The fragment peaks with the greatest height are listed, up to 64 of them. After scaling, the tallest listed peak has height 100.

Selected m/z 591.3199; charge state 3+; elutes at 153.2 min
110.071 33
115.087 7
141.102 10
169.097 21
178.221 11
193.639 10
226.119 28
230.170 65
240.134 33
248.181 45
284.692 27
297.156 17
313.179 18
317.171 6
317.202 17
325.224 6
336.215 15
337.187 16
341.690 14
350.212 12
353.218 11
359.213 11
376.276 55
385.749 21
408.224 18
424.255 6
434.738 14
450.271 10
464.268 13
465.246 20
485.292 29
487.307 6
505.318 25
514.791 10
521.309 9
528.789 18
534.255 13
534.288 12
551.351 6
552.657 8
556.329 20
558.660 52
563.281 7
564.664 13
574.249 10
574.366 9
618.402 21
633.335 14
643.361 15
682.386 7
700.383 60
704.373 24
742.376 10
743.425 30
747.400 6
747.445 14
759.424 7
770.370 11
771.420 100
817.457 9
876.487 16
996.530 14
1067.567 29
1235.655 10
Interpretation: (tmt)-RIS(ph)MVEELEK(tmt)
Match probability: 99%
Modifications: a TMT 6/10/11-plex tag on the N-terminus, phosphorylation on S3 and a TMT 6/10/11-plex tag on K10
Molecular formula: C68[13C]8H133N16[15N]2O25PS
Theoretical neutral mass: 1770.9357 Da
Precursor mass error: +1.2 ppm
Explained intensity: 27%
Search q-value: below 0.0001
Protein match: Lysine--tRNA ligase (Kars1, Q99MN1)
Protein's organism: Mus musculus
Order taken from the database: I2-V5
Ions assigned:
ion	m/z
b1++	193.639
intact tag	230.170
b3-H3PO4++	284.692
b4-H3PO4++	350.212
y1	376.276
b6-H3PO4++	464.268
y2-H2O	487.307
y2	505.318
b7-H3PO4++	528.789
p-H3PO4+++	558.660
y3	618.402
y4	747.445
y5	876.487

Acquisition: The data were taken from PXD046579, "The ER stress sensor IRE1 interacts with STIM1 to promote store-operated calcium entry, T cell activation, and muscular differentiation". The sample was taken from Mus musculus. Proteins were proteolysed with trypsin. The spectra come from Orbitrap Fusion Lumos, and fragmentation was by HCD.